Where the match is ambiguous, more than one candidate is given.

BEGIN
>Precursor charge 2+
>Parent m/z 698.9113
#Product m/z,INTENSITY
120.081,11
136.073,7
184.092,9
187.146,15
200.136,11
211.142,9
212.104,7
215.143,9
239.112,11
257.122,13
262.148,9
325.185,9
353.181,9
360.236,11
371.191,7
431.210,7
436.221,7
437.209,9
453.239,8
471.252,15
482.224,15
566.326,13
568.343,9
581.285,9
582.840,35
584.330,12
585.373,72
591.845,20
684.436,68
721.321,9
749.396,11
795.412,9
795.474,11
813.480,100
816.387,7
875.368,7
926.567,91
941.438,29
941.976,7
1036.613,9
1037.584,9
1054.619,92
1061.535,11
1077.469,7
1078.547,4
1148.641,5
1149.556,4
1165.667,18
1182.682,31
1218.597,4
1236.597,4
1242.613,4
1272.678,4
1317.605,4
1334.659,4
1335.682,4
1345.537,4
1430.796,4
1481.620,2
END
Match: TLQQLEVPLISR, probability 0.99
Modifications: none; Formula: C62H109N17O19; Precursor error: -0.4 ppm; Share of listed intensity explained: 74%; Stretches of unproven order: T1-L2, P8-I10, S11-R12
Peaks accounted for:
- 187.146: a2
- 211.142: int PL
- 215.143: b2
- 257.122: int QQ
- 262.148: y2
- 325.185: b3-H2O
- 353.181: int QLE-H2O
- 371.191: int QLE
- 453.239: b4-H2O
- 471.252: b4
- 566.326: b5-H2O
- 568.343: y5-NH3
- 582.840: y10-H2O^2+
- 584.330: b5
- 585.373: y5
- 591.845: y10^2+
- 684.436: y6
- 795.412: b7-NH3
- 795.474: y7-H2O
- 813.480: y7
- 926.567: y8
- 1036.613: y9-H2O
- 1037.584: y9-NH3
- 1054.619: y9
- 1165.667: y10-NH3
- 1182.682: y10

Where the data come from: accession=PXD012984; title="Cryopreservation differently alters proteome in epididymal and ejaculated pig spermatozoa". Source species: Sus scrofa domesticus. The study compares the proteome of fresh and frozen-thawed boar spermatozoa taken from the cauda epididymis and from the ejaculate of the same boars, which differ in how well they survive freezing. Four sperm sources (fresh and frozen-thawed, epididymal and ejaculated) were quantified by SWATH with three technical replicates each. Recorded for this sample: material: spermatozoa. Protease: trypsin. Instrument for these spectra: TripleTOF 5600.